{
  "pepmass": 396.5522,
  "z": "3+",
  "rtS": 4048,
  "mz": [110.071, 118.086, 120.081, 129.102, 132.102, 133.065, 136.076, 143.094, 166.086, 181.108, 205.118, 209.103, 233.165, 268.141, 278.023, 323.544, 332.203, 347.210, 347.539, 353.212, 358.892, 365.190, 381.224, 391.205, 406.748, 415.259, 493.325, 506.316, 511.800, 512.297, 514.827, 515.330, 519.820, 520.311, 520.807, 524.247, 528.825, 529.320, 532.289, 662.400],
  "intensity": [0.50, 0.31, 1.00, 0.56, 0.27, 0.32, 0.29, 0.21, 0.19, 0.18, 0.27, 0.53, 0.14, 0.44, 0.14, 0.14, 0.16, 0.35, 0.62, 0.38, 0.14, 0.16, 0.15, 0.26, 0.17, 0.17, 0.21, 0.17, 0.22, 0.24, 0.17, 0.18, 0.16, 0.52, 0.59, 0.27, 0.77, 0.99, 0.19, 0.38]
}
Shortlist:
#1 HASLDKFLASV [90%]
Modified residues: none | Molecular formula: C54H86N14O16 | Calculated mass: 1186.6346 Da | Precursor mass error: +0.1 ppm | Share of listed intensity explained: 29% | Taxon: Homo sapiens
Peak identities:
y1: 118.086
y2: 205.118
b2: 209.103
b5: 524.247
b4-H2O: 391.205
a2: 181.108
a3: 268.141
imm. H: 110.071
imm. F: 120.081

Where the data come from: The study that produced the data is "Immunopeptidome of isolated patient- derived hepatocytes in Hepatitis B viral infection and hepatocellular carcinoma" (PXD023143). Derived from Homo sapiens. Sample conditions: extract: HLA-I bound peptides (immunoprecipitation). No protease step here; the peptides were measured undigested. For these measurements the instrument was Orbitrap Fusion Lumos and fragmentation was done by HCD.